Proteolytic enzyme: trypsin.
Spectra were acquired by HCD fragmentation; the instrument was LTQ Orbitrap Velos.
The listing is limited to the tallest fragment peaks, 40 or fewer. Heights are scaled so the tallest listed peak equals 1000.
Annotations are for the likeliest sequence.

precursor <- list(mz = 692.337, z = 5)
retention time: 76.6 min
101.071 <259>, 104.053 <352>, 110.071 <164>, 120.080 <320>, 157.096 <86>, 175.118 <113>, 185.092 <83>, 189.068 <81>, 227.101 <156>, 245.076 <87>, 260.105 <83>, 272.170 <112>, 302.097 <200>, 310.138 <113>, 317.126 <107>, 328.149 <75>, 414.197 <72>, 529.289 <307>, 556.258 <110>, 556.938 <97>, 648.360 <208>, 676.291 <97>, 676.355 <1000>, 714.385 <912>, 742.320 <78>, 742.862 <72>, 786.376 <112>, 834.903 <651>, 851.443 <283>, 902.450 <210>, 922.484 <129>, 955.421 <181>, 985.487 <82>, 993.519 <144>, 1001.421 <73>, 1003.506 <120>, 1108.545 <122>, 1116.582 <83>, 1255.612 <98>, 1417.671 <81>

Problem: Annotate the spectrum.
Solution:
101.071 → immonium Q
104.053 → immonium M
110.071 → immonium H
120.080 → b2-NH3^2+
157.096 → internal PS-CO
175.118 → y1
185.092 → internal PS
189.068 → internal GM
227.101 → internal PE
245.076 → internal DE
260.105 → internal MQ
302.097 → internal DEG
310.138 → internal PET-H2O
317.126 → internal GMQ
328.149 → internal PET
414.197 → internal PSTQ
529.289 → b5
556.258 → internal PETLD
556.938 → y15^3+
648.360 → a6
676.291 → internal PSTQFD
676.355 → b6
714.385 → y6
742.862 → y13^2+
786.376 → y14^2+
834.903 → y15^2+
851.443 → y7
902.450 → b8
922.484 → y8
985.487 → b9-H2O
993.519 → y9
1003.506 → b9
1108.545 → y10
1116.582 → b10
1255.612 → y11
1417.671 → b13

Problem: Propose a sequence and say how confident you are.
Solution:
1. VRAAMFPETLDEGMQIPSTQFDAAHPTNVQR 99%

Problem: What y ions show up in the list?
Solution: y1, y6, y7, y8, y9, y10, y11, y13, y14 and y15.

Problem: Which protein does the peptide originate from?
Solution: Catenin beta-1 (CTNNB1, P35222), residues 94 to 124.